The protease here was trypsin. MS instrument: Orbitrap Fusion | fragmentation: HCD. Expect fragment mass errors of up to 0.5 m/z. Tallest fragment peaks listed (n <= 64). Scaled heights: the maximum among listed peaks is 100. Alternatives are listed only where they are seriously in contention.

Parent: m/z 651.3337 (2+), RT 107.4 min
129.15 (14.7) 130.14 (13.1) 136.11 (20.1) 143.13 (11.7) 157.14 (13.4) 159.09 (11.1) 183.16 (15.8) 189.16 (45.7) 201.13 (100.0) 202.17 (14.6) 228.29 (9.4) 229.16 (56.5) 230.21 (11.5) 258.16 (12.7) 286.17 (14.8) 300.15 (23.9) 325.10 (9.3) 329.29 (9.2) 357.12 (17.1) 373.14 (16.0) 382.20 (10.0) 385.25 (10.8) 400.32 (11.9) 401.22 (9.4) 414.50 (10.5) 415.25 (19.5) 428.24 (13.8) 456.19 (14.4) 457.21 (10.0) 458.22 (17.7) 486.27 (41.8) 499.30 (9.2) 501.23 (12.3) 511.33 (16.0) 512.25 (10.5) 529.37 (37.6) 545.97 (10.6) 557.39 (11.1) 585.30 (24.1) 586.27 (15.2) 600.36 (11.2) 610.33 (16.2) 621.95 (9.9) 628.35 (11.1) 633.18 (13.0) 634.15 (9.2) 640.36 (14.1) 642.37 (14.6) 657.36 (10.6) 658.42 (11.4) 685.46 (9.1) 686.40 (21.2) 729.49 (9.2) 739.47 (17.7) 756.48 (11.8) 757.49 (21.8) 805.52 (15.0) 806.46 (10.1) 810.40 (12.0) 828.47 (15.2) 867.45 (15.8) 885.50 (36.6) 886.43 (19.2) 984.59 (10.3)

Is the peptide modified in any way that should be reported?
No modification to report.

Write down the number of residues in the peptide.
14 residues in total.

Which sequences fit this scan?
DIADAVTAAGVEVA - 0.99

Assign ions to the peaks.
y(2) = 189.16 | b(2) = 229.16 | b(3) = 300.15 | b(4) = 415.25 | b(5) = 486.27 | b(6) = 585.30 | b(7) = 686.40 | b(8) = 757.49 | b(9) = 828.47 | b(10) = 885.50 | b(11) = 984.59 | b(8)-H2O = 739.47 | b(9)-H2O = 810.40 | b(10)-H2O = 867.45 | a(2) = 201.13 | a(5) = 458.22 | a(6) = 557.39 | prec-H2O 2+ = 642.37 | b(10) M+1 = 886.43

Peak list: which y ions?
y2.

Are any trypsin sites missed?
No missed cleavages.

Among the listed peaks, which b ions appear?
b2, b3, b4, b5, b6, b7, b8, b9, b10 and b11.

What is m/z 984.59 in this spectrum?
The ion b(11) gives the peak at m/z 984.59; it corresponds to the first 11 residues (DIADAVTAAGV), charge 1+.